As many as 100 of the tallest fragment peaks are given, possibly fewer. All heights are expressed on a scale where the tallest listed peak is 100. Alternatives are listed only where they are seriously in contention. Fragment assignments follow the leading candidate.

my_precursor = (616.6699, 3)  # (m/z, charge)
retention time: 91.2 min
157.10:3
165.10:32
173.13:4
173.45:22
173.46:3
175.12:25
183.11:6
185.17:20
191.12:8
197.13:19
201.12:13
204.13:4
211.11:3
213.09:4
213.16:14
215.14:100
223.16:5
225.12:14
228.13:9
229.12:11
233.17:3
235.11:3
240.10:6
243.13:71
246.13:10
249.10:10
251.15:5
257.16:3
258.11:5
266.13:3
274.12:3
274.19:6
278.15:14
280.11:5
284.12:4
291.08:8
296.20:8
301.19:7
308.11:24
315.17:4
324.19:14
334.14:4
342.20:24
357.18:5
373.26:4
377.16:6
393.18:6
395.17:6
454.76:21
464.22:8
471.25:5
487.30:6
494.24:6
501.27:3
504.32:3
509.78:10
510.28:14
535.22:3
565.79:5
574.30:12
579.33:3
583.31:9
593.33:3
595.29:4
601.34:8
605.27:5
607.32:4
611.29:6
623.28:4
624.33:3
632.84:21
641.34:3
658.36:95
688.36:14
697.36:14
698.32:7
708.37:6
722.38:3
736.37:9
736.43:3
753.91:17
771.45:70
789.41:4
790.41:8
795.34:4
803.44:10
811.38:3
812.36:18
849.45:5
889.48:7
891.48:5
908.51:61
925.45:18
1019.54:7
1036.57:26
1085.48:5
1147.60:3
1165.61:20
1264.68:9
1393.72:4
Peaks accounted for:
y1 +R: 175.12
y2 +V: 274.19
y3 +V: 373.26
y4 +N: 487.30
y5 +N: 601.34
y6 +G: 658.36
y7 +L: 771.45
y8 +H: 908.51
y8²⁺: 454.76
y9 +Q: 1036.57
y10 +E: 1165.61
y10²⁺: 583.31
y11 +V: 1264.68
y11²⁺: 632.84
y12 +E: 1393.72
y12²⁺: 697.36
y13²⁺ +L: 753.91
y14²⁺ +V: 803.44
b2 +EL: 243.13
b3 +V: 342.20
b11²⁺: 624.33
y2-NH3: 257.16
y6-NH3: 641.34
y8-NH3: 891.48
y9-NH3: 1019.54
y9-NH3²⁺: 510.28
y10-H2O: 1147.60
y10-H2O²⁺: 574.30
y12-H2O²⁺: 688.36
b2-H2O: 225.12
b3-H2O: 324.19
a2: 215.14
int. LV-CO: 185.17
int. EV-CO: 201.12
int. EV-H2O: 211.11
int. LV: 213.16
int. HL-CO: 223.16
int. EV: 229.12
int. EQ-H2O: 240.10
int. HL: 251.15
int. EQ: 258.11
int. QH: 266.13
int. VEQ: 357.18
int. EQH-H2O: 377.16
int. EQH: 395.17
int. LEVE: 471.25
int. VEQH: 494.24
Proposed peptide: ELVLEVEQHLGNNVVR
Probability: 0.99
Close rivals: nothing close
Chemical formula: C80H134N24O26 | Precursor mass error: -1.2 ppm | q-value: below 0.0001 | Source protein: ATP synthase subunit beta (atpD, Q8RGE2) | Precursor neutral mass: 1846.988 Da | Stretches of unproven order: E1-L2

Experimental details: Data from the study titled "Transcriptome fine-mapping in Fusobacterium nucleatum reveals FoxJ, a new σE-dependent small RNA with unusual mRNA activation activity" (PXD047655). The analysed material came from Fusobacterium nucleatum subsp. nucleatum ATCC 23726. Sample details: strain: ATCC 23726; material: cells; genome: NZ_CP028109.1. Proteins were cut into peptides with trypsin. Fragmentation was carried out by HCD, with Orbitrap Fusion as the instrument.